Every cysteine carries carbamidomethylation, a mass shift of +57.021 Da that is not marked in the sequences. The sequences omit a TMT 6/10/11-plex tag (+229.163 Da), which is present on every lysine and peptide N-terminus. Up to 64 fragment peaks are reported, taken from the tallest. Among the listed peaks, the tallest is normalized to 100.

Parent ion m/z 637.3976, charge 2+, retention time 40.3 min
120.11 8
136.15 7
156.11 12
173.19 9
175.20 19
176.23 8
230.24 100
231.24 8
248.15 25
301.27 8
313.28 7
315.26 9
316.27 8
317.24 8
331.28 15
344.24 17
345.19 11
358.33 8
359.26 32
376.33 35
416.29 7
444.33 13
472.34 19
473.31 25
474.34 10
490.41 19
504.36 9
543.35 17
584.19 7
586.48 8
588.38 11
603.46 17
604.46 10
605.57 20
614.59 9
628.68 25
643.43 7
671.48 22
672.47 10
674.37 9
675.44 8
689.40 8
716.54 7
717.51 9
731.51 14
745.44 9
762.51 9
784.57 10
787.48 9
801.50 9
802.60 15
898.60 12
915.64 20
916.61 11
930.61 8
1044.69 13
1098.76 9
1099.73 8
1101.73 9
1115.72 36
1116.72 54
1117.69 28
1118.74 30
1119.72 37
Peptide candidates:
#1 ELAQLNK	very high
Formula: C51[13C]8H102N12[15N]2O16
Calculated monoisotopic mass: 1272.7807 Da
Precursor error: -0.1 ppm
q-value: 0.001
Organism: Homo sapiens
Residues whose order the peaks leave open: none
Fragment matches:
376.33 y1 +K
490.41 y2 +N
603.46 y3 +L
731.51 y4 +Q
802.60 y5 +A
915.64 y6 +L
359.26 b1 +E
472.34 b2 +L
543.35 b3 +A
671.48 b4 +Q
784.57 b5 +L
898.60 b6 +N
358.33 y1-H2O
473.31 y2-NH3
586.48 y3-NH3
331.28 a1
444.33 a2
643.43 a4
628.68 precursor-H2O^2+
474.34 y2-NH3 13C
672.47 b4 13C
916.61 y6 13C

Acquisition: Taxonomy: Homo sapiens. enzyme=trypsin. Setup: Orbitrap Fusion, HCD. Fragment masses are of low resolution, good to about 0.5 m/z.